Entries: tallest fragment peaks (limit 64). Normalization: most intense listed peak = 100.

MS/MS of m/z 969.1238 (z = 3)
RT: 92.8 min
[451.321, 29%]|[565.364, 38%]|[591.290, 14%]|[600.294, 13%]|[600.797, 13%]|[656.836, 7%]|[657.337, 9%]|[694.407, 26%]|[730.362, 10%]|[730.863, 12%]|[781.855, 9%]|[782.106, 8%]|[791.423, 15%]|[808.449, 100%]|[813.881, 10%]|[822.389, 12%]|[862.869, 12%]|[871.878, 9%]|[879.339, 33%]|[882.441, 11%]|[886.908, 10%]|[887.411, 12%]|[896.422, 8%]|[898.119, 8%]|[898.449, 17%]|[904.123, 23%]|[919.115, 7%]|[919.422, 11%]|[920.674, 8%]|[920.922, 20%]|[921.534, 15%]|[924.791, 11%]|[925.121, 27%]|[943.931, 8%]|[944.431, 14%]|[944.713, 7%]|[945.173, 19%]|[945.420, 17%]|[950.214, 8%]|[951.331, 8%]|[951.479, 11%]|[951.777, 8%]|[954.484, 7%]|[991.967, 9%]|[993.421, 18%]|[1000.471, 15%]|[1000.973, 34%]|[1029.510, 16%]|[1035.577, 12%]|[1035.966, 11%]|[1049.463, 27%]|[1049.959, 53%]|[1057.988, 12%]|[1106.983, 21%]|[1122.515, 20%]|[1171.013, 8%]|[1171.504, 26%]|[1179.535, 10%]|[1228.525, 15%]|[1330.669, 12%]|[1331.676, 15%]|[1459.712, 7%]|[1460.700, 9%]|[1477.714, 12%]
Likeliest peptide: (tmtpro)-HYNYFSTIES(ph)DENINENK(tmtpro) - 45%; alternatively (tmtpro)-HYNYFS(ph)TIESDENINENK(tmtpro) - 30%; alternatively (tmtpro)-HYNYFST(ph)IESDENINENK(tmtpro) - 25%
The doubt is over which residue is modified.
From protein: Nucleoporin NUP313, putative (PF3D7_1446500, Q8IL08); Taxon: Plasmodium falciparum
Peak identities for the first candidate:
* 451.321 = y1
* 565.364 = y2
* 600.294 = b7-H2O++
* 600.797 = b7-H2O++ isotope
* 656.836 = b8-H2O++
* 657.337 = b8-H2O++ isotope
* 694.407 = y3
* 730.362 = b9++
* 730.863 = b9++ isotope
* 791.423 = y4-NH3
* 808.449 = y4
* 822.389 = b11-H3PO4++
* 862.869 = b11-NH3++
* 882.441 = b4
* 886.908 = b12-H3PO4++
* 887.411 = b12-H3PO4++ isotope
* 921.534 = y5
* 943.931 = b13-H3PO4++
* 944.431 = b13-H3PO4++ isotope
* 1000.471 = b14-H3PO4++
* 1000.973 = b14-H3PO4++ isotope
* 1029.510 = b5
* 1035.577 = y6
* 1049.463 = b14++
* 1049.959 = b14++ isotope
* 1171.013 = b16++
* 1330.669 = b8
* 1331.676 = b8 isotope
* 1459.712 = b9
* 1477.714 = y10-H3PO4

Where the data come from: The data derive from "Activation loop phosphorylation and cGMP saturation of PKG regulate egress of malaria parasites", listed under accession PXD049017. The sample analysed here came from Plasmodium falciparum 3D7. Sample details: strain: 3D7; material: schizonts; treatment: compound 2 for 2 h then washout for 15 min; extract: phosphopeptides (SMOAC TiO2 and Fe-NTA), high pH reversed-phase fraction; tmt mix: PKG-GFP control, pkg T695A and pkg T695E lines (rapamycin treated), 3 biological x 2 technical replicates; fraction: 4. Peptides were produced with trypsin as the protease. Instrument used: Orbitrap Eclipse. Fragmentation used: CID.